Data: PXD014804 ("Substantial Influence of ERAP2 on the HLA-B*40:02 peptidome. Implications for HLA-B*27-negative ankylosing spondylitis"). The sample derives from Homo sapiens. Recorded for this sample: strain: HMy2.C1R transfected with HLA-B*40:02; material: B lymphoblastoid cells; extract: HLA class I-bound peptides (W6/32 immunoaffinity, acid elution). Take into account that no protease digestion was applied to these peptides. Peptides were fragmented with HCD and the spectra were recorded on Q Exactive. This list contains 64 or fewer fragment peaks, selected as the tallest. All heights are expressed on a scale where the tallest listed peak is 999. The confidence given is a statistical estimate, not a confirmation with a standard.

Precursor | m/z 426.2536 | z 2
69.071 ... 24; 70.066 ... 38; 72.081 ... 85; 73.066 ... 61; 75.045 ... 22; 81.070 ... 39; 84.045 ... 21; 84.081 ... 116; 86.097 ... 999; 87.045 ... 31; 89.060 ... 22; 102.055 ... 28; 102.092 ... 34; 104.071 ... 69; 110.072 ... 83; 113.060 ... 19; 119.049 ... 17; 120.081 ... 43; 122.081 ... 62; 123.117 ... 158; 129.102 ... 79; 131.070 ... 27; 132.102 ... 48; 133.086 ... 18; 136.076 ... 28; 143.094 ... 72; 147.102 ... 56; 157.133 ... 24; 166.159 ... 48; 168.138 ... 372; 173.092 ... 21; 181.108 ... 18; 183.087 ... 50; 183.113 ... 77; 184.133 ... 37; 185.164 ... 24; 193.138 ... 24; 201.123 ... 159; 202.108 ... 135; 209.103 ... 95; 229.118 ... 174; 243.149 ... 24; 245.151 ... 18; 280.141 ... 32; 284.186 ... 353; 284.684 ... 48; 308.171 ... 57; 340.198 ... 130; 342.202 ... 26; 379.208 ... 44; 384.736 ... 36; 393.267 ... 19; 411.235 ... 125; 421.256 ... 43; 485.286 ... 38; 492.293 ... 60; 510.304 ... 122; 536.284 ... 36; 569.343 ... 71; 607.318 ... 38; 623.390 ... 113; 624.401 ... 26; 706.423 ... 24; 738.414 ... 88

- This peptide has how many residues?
  Residue count: 8.

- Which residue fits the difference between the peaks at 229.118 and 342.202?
  The residue mass of leucine or isoleucine (L/I) is 113.084, which matches the gap of 113.084.

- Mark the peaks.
  132.102: y1 +L | 340.198: y3 +HA | 411.235: y4 +A | 510.304: y5 +V | 623.390: y6 +I | 738.414: y7 +D | 229.118: b2 +LD | 342.202: b3 +I | 201.123: a2 | 181.108: int(AH-CO) | 209.103: int(AH) | 280.141: int(AHA) | 308.171: int(VAH) | 379.208: int(VAHA) | 421.256: int(IVAH) | 72.081: imm V | 86.097: imm L/I | 110.072: imm H

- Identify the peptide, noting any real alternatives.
  LDIVAHAL
P(correct): 99%
Alternative assignments: none close

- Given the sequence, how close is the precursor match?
  Error +1.6 ppm vs. calculated m/z 426.2529.

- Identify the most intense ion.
  The ion observed at m/z 86.097 is imm L/I. It represents the immonium ion of leucine or isoleucine.

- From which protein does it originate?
  Rho GTPase-activating protein 31 (ARHGAP31, Q2M1Z3), residues 1165 to 1172.